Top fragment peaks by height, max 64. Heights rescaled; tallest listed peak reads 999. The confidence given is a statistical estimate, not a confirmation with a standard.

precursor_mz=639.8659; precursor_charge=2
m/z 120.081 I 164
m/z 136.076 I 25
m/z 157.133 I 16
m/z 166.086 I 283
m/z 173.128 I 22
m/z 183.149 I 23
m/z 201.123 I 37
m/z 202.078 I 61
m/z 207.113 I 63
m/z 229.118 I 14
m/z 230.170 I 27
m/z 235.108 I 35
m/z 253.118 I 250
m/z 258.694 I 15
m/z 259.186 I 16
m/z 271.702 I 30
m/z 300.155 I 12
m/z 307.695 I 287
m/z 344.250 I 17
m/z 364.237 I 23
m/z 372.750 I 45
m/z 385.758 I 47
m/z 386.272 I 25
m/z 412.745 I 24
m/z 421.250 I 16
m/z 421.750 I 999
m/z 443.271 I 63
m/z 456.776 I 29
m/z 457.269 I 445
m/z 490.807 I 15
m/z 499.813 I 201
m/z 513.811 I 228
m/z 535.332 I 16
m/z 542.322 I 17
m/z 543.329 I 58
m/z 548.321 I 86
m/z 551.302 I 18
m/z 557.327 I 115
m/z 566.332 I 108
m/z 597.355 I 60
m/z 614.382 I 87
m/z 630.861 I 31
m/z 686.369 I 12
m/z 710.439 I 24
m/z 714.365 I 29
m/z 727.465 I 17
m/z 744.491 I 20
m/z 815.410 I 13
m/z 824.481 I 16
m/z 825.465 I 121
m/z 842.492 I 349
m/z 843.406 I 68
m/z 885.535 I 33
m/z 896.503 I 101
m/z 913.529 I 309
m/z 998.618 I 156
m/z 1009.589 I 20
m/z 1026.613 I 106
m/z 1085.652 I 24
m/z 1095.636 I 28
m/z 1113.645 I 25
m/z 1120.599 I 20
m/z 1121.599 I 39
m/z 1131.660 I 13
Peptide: [TMT6plex]-RIDLDALSF
How sure: 99%
Formula: C55[13C]4H96N13[15N]O17 | Intensity explained: 75% | Bond coverage: 7 of 8 | Observed mass: 1277.717 Da | Cleavage: one end was not made by the enzyme
Peak assignments:
120.081,imm. F
166.086,y1
173.128,internal-LS-CO
201.123,internal-LS
229.118,internal-ID
230.170,tag ion
235.108,y2-H2O
253.118,y2
300.155,internal-LDA
364.237,b4²⁺
386.272,b1
412.745,b5-H2O²⁺
421.750,b5²⁺
457.269,b6²⁺
513.811,b7²⁺
548.321,b8-H2O²⁺
557.327,b8²⁺
597.355,b3-NH3
614.382,b3
630.861,precursor-H2O²⁺
710.439,b4-NH3
727.465,b4
824.481,b5-H2O
825.465,b5-NH3
842.492,b5
885.535,a6
896.503,b6-NH3
913.529,b6
998.618,a7
1009.589,b7-NH3
1026.613,b7
1085.652,a8
1095.636,b8-H2O
1113.645,b8

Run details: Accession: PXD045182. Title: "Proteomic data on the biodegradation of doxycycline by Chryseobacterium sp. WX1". The sample originates from Chryseobacterium sp. P567. Conditions of this sample: strain: WX1; material: cells; time: 24 h; medium: doxycycline degradation medium. Protein digestion was performed with trypsin. The peptide ions were fragmented by HCD; the mass spectrometer was Orbitrap Exploris 480.